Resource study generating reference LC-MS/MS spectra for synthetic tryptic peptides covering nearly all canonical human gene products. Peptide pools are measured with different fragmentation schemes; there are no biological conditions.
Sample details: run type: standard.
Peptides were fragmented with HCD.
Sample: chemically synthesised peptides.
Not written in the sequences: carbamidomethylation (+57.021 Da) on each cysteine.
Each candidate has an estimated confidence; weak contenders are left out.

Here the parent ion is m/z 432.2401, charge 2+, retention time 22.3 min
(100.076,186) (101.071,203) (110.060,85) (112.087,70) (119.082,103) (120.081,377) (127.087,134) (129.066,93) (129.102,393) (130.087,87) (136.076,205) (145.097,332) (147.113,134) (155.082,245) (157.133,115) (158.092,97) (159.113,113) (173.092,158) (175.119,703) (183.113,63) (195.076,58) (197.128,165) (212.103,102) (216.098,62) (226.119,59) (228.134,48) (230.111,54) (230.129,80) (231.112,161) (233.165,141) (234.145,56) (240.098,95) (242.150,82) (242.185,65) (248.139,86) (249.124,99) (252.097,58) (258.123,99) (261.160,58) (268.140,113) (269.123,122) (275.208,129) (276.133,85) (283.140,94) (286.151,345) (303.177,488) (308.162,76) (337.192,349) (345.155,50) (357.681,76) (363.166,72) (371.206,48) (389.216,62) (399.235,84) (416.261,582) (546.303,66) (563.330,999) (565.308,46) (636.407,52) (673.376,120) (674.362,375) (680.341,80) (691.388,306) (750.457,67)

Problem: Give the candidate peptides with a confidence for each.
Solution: ATQFIQR
Assignment confidence: firm

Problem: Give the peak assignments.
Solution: imm. Q = 101.071, imm. R-17 = 112.087, imm. F = 120.081, a2 = 145.097, b2-18 = 155.082, y1-17 = 158.092, b2 = 173.092, y1 = 175.119, FI-28 internal = 233.165, IQ internal = 242.150, QF-28 internal = 248.139, FI internal = 261.160, QF internal = 276.133, b3-18 = 283.140, y2-17 = 286.151, y2 = 303.177, QFI internal = 389.216, y3-17 = 399.235, y3 = 416.261, y4-17 = 546.303, y4 = 563.330, y5-17 = 674.362, y5 = 691.388

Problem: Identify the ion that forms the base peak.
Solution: At m/z 563.330: y4, corresponding to the last 4 residues (FIQR), charge 1+.